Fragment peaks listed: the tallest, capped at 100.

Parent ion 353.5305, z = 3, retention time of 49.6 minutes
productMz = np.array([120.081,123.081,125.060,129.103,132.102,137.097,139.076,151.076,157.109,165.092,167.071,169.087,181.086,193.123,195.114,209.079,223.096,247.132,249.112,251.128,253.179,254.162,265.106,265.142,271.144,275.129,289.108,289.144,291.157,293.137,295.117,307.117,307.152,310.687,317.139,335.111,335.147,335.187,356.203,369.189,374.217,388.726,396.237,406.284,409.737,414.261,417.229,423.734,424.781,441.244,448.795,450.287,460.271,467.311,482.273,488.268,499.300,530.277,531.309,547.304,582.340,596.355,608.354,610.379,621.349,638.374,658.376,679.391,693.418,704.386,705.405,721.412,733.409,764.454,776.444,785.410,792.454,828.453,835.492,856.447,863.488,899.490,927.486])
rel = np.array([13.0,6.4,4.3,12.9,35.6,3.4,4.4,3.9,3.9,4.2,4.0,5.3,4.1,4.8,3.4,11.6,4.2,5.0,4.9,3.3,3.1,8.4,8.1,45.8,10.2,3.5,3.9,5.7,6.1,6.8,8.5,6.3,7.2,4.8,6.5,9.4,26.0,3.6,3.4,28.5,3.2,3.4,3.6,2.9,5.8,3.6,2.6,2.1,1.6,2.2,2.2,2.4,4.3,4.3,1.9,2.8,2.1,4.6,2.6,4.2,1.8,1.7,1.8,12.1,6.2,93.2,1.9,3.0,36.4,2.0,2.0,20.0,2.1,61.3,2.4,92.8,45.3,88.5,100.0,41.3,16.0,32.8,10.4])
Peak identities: y1 +I = 132.102, b2 +RP = 254.162, b3 +D = 369.189, b4 +L = 482.273, b5 +R = 638.374, b6 +M(ox) = 785.410, b7 +A = 856.447, b8 +A = 927.486, b5-NH3 = 621.349, b5-H2O 2+ = 310.687, b6-CH4SO = 721.412, b7-CH4SO = 792.454, b8-CH4SO = 863.488, a5 = 610.379, a7 = 828.453, a8 = 899.490, int. LRM(ox) = 417.229, int. LRM(ox)A = 488.268
Top hit: RPDLRM(ox)AAI (almost certain)
PTMs: oxidation on M6; Calculated monoisotopic mass: 1057.5702 Da; Precursor mass error: -0.5 ppm; Bonds covered: 7 of 8; Organism: Homo sapiens; Measured neutral mass: 1057.570 Da

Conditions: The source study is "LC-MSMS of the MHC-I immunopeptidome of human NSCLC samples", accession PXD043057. Origin (species): Homo sapiens. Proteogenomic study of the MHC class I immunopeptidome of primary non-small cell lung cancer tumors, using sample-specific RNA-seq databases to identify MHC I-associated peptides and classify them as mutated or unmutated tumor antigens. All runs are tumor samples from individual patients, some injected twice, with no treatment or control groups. Recorded for this sample: material: lung tumor tissue; clinical group: non-small cell lung carcinoma; extract: MHC class I immunoprecipitation (W6/32), eluted peptides. No protease was used to prepare these peptides. Spectrometer: orbitrap.